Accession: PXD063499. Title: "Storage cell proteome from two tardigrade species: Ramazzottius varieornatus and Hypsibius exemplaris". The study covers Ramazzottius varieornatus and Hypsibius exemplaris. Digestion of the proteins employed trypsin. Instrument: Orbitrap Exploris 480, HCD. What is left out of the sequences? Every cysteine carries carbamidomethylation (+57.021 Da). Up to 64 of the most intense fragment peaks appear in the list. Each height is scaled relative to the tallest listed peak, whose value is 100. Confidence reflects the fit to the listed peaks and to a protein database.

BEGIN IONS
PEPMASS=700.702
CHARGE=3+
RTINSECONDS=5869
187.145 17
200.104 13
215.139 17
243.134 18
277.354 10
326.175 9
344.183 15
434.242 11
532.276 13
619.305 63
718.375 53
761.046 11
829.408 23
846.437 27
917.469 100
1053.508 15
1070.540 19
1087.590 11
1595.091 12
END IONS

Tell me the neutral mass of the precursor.
That works out to 2099.084 Da: (m/z − 1.00728) × 3.

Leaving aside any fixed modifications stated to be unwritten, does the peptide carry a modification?
No reportable modification.

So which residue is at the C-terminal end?
Arginine (R).

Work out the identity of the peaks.
917.469 -> y8, 619.305 -> y5, 718.375 -> y6, 846.437 -> y7, 829.408 -> y7-NH3, 1070.540 -> b10, 243.134 -> b2, 215.139 -> a2, 344.183 -> b3, 1053.508 -> b10-NH3, 200.104 -> int. AQ, 532.276 -> y4, 1087.590 -> y10, 326.175 -> b3-H2O

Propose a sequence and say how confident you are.
LETLQLSNNGIAQVSDELR
Conf.: 0.99
Alternatives: none close